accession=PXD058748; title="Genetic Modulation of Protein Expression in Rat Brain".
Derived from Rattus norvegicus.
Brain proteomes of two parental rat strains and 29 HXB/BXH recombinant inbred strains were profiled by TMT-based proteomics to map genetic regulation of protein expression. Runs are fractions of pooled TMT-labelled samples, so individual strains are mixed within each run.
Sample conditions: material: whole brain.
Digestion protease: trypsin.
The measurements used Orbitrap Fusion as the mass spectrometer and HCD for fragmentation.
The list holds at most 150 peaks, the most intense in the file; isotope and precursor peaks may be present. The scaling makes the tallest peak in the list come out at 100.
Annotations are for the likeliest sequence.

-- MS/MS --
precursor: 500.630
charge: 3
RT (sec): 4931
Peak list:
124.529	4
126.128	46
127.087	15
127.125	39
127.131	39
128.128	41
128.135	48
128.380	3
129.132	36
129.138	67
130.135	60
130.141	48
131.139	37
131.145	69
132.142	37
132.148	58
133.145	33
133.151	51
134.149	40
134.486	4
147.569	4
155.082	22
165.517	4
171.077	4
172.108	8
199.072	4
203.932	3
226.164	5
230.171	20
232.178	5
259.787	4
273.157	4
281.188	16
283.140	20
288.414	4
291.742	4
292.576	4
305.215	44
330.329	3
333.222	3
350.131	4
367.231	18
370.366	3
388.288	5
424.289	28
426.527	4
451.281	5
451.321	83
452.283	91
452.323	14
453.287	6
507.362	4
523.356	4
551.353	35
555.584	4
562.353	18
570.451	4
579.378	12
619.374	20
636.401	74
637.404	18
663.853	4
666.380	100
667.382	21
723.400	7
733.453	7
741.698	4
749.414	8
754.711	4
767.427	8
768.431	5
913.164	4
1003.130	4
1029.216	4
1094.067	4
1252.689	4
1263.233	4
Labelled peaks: 126.128 reporter, 127.087 int(PG-CO), 127.125 reporter, 127.131 reporter, 128.128 reporter, 128.135 reporter, 129.132 reporter, 129.138 reporter, 130.135 reporter, 130.141 reporter, 131.139 reporter, 131.145 reporter, 132.142 reporter, 132.148 reporter, 133.145 reporter, 133.151 reporter, 134.149 reporter, 155.082 int(PG), 226.164 y1++, 283.140 int(PGQ), 305.215 intact tag, 367.231 y4++, 424.289 a1, 451.321 y1, 452.283 b1, 452.323 y1 13C, 453.287 b1 13C, 523.356 a2, 551.353 b2, 562.353 y2-NH3, 579.378 y2, 619.374 y3-NH3, 636.401 y3, 637.404 y3 13C, 666.380 b3, 667.382 b3 13C, 733.453 y4, 749.414 b4-H2O, 767.427 b4, 768.431 b4 13C
Ranking: {"(tmtpro)-FVDTPGQK(tmtpro)": "99%"}
Modifications: a TMTpro tag on the N-terminus and a TMTpro tag on K8
Formula: C56[13C]14H112N12[15N]4O19
Calculated mass: 1498.8641 Da
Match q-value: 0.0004
Neutral mass: 1498.868 Da
Order not shown by the fragments: none